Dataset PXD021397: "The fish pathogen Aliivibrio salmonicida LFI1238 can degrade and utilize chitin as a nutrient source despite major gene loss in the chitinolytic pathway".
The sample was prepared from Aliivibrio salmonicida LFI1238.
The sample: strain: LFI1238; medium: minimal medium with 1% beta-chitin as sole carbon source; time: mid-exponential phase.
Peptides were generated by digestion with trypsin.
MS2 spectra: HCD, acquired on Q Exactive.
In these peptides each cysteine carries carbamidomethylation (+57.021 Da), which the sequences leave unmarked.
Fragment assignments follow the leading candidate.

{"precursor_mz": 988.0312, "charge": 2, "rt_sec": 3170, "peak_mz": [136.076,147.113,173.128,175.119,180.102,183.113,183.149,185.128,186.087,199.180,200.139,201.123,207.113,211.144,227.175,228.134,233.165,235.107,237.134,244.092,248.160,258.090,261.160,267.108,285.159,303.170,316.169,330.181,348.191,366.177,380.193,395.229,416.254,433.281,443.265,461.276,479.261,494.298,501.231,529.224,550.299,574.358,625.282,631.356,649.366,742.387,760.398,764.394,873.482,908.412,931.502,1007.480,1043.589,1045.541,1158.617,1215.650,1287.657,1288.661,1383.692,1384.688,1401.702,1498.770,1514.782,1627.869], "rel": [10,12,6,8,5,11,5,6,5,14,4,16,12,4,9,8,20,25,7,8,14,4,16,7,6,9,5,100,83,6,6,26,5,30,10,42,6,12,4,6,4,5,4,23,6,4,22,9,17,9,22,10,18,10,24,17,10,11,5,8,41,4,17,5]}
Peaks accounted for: 147.113 (y1); 173.128 (a2); 183.113 (b2-H2O); 199.180 (int(LI-CO)); 200.139 (int(IN-CO)); 201.123 (b2); 207.113 (int(SF-CO)); 227.175 (int(LI)); 228.134 (int(IN)); 233.165 (int(FL-CO)); 235.107 (int(SF)); 237.134 (int(HV)); 244.092 (int(NE)); 248.160 (y2); 261.160 (int(FL)); 267.108 (int(EH)); 330.181 (b3-H2O); 348.191 (b3); 366.177 (int(EHV)); 380.193 (int(IEH)); 395.229 (y3); 433.281 (a4); 443.265 (b4-H2O); 461.276 (b4); 479.261 (int(IEHV)); 494.298 (y4); 574.358 (b5); 631.356 (y5); 742.387 (y6-H2O); 760.398 (y6); 873.482 (y7); 1043.589 (y9); 1158.617 (y10); 1287.657 (y11); 1288.661 (y11 13C); 1383.692 (y12-H2O); 1384.688 (y12-H2O 13C); 1401.702 (y12); 1514.782 (y13); 1627.869 (y14)
Plausible peptides:
- ISFLINEDGIIEHVFTK (prob. 99%)
Mods: none | Chemical formula: C92H143N21O27 | Precursor error: +0.8 ppm | Backbone bonds with an ion: 14 of 16 | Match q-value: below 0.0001 | Source protein: thioredoxin-dependent peroxiredoxin (bcp, B6EJT4) | Location: 123-139 | Protein's organism: Aliivibrio salmonicida | Observed mass: 1974.048 Da
Probable co-eluting peptide: AIMMSDLGLNPMSAGTVIR (2+), giving 175.119 (y1); 185.128 (b2); 316.169 (b3); 931.502 (y9); 1045.541 (y10); 1215.650 (y12)